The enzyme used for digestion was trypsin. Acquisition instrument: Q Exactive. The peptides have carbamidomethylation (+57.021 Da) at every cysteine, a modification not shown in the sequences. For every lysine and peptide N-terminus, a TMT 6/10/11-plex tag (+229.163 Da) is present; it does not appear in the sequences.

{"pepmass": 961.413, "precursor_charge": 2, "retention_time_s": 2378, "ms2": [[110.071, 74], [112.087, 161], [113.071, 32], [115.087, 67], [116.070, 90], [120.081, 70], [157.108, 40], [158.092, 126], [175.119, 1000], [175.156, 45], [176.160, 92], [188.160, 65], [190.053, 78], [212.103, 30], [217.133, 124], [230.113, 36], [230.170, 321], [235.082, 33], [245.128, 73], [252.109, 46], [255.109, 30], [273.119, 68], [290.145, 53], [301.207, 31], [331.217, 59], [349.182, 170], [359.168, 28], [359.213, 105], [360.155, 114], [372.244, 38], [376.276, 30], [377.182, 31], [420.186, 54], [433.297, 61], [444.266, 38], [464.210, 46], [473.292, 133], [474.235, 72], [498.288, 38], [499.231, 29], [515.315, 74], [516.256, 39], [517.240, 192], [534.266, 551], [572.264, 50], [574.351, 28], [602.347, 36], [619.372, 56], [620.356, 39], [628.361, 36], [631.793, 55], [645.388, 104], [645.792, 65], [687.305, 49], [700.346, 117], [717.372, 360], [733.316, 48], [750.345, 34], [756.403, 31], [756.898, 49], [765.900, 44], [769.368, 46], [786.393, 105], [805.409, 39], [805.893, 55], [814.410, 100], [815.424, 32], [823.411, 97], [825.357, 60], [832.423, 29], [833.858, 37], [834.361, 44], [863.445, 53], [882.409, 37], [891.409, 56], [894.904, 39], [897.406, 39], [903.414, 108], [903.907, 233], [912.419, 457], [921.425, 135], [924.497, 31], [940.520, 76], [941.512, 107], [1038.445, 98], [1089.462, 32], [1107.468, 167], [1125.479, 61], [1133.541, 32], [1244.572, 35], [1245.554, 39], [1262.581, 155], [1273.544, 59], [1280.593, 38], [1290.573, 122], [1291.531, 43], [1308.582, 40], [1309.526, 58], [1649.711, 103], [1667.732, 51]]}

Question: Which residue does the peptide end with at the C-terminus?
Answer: R, arginine.

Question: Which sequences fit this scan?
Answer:
- ERSDS(+79.97)GGSSSEPFDR (0.95)

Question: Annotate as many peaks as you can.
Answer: y1 175.12; y2 290.15; y4 534.27; y6 750.35; y10 1038.45; b1 359.21; b2 515.32; b3 602.35; b4 717.37; y1-H2O 157.11; y1-NH3 158.09; y2-NH3 273.12; y3-NH3 420.19; y4-H2O 516.26; y4-NH3 517.24; y6-NH3 733.32; y11-H3PO4 1107.47; y13-H3PO4 1309.53; b2-NH3 498.29; b4-NH3 700.35; b5-H3PO4 786.39; b11-H3PO4 1290.57; b11-H3PO4^2+ 645.79; b14-H3PO4 1649.71; b14-H3PO4^2+ 825.36; a1 331.22; a3 574.35; precursor-H3PO4^2+ 912.42; int PF-CO 217.13; int PF 245.13; int RSD 359.17; int PFD 360.16; immonium R-NH3 112.09; immonium F 120.08; cleaved tag 230.17